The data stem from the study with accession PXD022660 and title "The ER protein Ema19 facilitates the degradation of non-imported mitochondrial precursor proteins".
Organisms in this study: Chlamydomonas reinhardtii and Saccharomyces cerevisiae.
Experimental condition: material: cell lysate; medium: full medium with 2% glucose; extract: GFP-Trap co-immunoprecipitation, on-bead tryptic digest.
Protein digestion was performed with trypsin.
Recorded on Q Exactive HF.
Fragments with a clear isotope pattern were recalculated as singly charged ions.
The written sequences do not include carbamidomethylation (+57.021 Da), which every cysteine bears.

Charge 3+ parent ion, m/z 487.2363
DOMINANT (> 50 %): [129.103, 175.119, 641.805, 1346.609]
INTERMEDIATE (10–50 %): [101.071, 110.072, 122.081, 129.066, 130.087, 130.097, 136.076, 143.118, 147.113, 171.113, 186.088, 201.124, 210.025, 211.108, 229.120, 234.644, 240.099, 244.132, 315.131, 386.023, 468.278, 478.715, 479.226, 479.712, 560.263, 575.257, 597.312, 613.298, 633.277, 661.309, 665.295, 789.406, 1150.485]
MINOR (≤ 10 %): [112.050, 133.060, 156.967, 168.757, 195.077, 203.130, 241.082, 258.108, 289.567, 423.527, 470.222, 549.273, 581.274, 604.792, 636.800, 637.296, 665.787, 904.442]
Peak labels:
- 101.071: imm Q
- 110.072: imm H
- 143.118: a2
- 171.113: b2
- 175.119: y1
- 315.131: internal GQE
- 549.273: y9-CH4SO++
- 560.263: y4
- 581.274: y9++
- 597.312: y5-CH4SO
- 661.309: y5
- 665.295: y11-NH3++
- 789.406: y6
- 904.442: y7
- 1346.609: y11
Match: IGQEQDKTTM[+15.9949]HR
Probability: 98%
Competing matches: none
PTMs: oxidation on M10 | Molecular formula: C58H98N20O22S | Matched intensity: 38% | Cleavages seen: 8 of 11 | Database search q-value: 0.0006 | Protein match: Malate dehydrogenase, peroxisomal (MDH3, P32419) | Protein positions: 168-179 | Organism: Saccharomyces cerevisiae | Order taken from the database: E4-Q5, T9-H11